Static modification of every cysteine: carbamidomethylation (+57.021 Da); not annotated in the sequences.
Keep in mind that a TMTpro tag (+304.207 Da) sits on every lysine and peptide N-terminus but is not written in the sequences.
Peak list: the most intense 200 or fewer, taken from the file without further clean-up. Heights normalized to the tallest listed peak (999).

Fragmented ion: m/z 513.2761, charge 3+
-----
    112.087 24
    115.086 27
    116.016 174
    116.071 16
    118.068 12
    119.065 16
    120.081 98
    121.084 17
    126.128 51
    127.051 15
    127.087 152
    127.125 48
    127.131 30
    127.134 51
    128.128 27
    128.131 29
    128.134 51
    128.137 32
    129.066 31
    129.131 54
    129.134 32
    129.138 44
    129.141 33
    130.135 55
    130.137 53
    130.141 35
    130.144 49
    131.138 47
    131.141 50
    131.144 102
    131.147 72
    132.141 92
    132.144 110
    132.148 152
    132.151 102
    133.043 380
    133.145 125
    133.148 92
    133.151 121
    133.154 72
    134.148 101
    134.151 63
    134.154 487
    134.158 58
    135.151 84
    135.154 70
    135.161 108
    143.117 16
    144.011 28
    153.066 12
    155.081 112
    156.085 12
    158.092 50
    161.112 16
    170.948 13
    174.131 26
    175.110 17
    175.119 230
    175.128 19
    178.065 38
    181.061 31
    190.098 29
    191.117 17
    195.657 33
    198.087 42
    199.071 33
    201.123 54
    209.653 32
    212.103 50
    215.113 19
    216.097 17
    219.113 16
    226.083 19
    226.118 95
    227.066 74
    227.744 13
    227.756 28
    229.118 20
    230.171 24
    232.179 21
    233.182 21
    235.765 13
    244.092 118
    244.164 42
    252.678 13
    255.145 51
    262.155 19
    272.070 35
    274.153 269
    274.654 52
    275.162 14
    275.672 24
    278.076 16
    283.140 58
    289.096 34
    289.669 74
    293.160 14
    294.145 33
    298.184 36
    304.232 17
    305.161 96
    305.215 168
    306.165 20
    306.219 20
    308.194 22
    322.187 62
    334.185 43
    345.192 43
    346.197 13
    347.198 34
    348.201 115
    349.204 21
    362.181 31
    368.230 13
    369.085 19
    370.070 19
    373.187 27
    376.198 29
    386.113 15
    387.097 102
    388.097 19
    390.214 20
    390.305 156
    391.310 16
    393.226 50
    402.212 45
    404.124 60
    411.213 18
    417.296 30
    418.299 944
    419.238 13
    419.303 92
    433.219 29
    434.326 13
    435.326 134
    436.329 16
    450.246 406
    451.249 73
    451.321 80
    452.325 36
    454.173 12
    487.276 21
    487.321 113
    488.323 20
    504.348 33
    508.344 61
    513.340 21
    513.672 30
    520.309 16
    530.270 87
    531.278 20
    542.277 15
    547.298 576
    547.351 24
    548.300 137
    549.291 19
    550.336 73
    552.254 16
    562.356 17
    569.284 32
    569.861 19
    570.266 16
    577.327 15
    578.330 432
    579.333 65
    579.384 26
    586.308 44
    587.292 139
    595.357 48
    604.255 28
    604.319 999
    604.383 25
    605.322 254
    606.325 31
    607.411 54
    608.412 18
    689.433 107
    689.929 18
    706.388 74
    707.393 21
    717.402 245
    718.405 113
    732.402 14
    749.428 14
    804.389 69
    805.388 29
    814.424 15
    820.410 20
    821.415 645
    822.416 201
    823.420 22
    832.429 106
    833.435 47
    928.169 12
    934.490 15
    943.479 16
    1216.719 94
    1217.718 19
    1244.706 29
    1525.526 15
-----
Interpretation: LCQDLGPGAFR
Probability: 99%
Alternatives: nothing close
Modified residues: only the fixed ones | Formula: C61[13C]7H109N17[15N]2O19S | Calculated mass: 1536.8043 Da | Species: Homo sapiens | Order not shown by the fragments: none
Peak identities:
* 175.119 = y1
* 322.187 = y2
* 393.226 = y3
* 450.246 = y4
* 547.298 = y5
* 274.153 = y5++
* 604.319 = y6
* 717.402 = y7
* 832.429 = y8
* 418.299 = b1
* 578.330 = b2
* 706.388 = b3
* 821.415 = b4
* 934.490 = b5
* 158.092 = y1-NH3
* 305.161 = y2-NH3
* 376.198 = y3-NH3
* 433.219 = y4-NH3
* 530.270 = y5-NH3
* 587.292 = y6-NH3
* 814.424 = y8-H2O
* 552.254 = y10-NH3++
* 804.389 = b4-NH3
* 390.305 = a1
* 550.336 = a2
* 127.087 = internal GP-CO
* 129.066 = internal GA
* 155.081 = internal GP
* 191.117 = internal AF-CO
* 201.123 = internal DL-CO
* 212.103 = internal GPG
* 216.097 = internal QD-CO
* 219.113 = internal AF
* 226.118 = internal PGA
* 229.118 = internal DL
* 244.092 = internal QD
* 283.140 = internal GPGA
* 289.096 = internal CQ
* 373.187 = internal PGAF
* 404.124 = internal CQD
* 112.087 = imm(R-NH3)
* 120.081 = imm(F)
* 133.043 = imm(C(cam))
* 305.215 = tag ion
* 126.128 = tag reporter
* 127.125 = tag reporter
* 127.131 = tag reporter
* 127.134 = tag reporter
* 128.128 = tag reporter
* 128.131 = tag reporter
* 128.134 = tag reporter
* 128.137 = tag reporter
* 129.131 = tag reporter
* 129.134 = tag reporter
* 129.138 = tag reporter
* 129.141 = tag reporter
* 130.135 = tag reporter
* 130.137 = tag reporter
* 130.141 = tag reporter
* 130.144 = tag reporter
* 131.138 = tag reporter
* 131.141 = tag reporter
* 131.144 = tag reporter
* 131.147 = tag reporter
* 132.141 = tag reporter
* 132.144 = tag reporter
* 132.148 = tag reporter
* 132.151 = tag reporter
* 133.145 = tag reporter
* 133.148 = tag reporter
* 133.151 = tag reporter
* 133.154 = tag reporter
* 134.148 = tag reporter
* 134.151 = tag reporter
* 134.154 = tag reporter
* 134.158 = tag reporter
* 135.151 = tag reporter
* 135.154 = tag reporter
* 135.161 = tag reporter
* 121.084 = imm(F) M+1
* 156.085 = internal GP M+1
* 274.654 = y5++ M+1
* 306.165 = y2-NH3 M+1
* 306.219 = tag ion M+1
* 391.310 = a1 M+1
* 419.303 = b1 M+1
* 451.249 = y4 M+1
* 531.278 = y5-NH3 M+1
* 548.300 = y5 M+1
* 579.333 = b2 M+1
* 605.322 = y6 M+1
* 606.325 = y6 M+2
* 707.393 = b3 M+1
* 718.405 = y7 M+1
* 805.388 = b4-NH3 M+1
* 822.416 = b4 M+1
* 823.420 = b4 M+2
* 833.435 = y8 M+1

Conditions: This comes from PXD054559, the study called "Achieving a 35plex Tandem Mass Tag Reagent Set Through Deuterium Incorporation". Material from Homo sapiens was analysed. The protease here was trypsin. Fragmentation was done with HCD.